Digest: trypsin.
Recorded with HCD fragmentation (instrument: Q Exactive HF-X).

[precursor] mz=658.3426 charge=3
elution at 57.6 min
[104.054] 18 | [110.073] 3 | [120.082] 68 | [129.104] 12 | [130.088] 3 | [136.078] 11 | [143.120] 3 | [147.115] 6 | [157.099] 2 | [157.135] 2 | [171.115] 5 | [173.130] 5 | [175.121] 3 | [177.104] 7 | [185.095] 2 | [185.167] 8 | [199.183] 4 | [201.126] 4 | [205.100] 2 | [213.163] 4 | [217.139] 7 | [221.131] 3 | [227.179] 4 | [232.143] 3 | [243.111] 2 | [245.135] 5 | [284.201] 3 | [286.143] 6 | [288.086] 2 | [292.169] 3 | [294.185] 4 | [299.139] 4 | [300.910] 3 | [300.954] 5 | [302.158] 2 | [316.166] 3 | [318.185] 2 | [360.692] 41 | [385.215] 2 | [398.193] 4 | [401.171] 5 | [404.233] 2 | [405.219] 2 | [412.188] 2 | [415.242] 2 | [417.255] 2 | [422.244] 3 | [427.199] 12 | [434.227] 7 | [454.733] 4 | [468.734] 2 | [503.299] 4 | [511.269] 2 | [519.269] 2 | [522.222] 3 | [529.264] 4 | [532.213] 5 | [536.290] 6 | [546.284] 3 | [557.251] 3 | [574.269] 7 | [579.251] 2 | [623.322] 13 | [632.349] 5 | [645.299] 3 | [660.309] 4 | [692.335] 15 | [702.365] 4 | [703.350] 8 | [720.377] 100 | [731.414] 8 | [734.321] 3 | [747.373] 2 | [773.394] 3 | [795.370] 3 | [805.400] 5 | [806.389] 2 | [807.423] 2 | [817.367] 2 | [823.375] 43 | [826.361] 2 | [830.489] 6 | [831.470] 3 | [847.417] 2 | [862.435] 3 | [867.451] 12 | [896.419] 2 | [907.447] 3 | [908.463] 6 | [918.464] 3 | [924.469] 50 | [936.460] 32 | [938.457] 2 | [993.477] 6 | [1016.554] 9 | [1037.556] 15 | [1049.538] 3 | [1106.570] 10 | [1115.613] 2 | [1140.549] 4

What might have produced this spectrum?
{"YKDDGLMILGFPSNQFK": "99%"}

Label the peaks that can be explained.
y1 147.115; y2 294.185; y3 422.244; y4 536.290; y5 623.322; y6 720.377; y6^2 360.692; y7 867.451; y7^2 434.227; y8 924.469; y9 1037.556; b2 292.169; b4 522.222; b5 579.251; b6 692.335; b7 823.375; b7^2 412.188; b8 936.460; b8^2 468.734; b9 1049.538; b10 1106.570; y1-H2O 129.104; y1-NH3 130.088; y3-H2O 404.233; y3-NH3 405.219; y6-H2O 702.365; y6-NH3 703.350; y8-NH3 907.447; a8 908.463; int GL-CO 143.120; int PS-CO 157.099; int GL 171.115; int GF-CO 177.104; int PS 185.095; int IL-CO 199.183; int GF 205.100; int LM-CO 217.139; int IL 227.179; int NQ 243.111; int LM 245.135; int ILG 284.201; int DGL 286.143; int DDG 288.086; int PSN 299.139; int GLM 302.158; int LGF 318.185; int DDGL 401.171; int GLMI 415.242; int PSNQ 427.199; int PSNQF 574.269; immonium M 104.054; immonium F 120.082; immonium Y 136.078

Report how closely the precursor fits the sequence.
A theoretical m/z of 658.3328 puts the error at +15.0 ppm.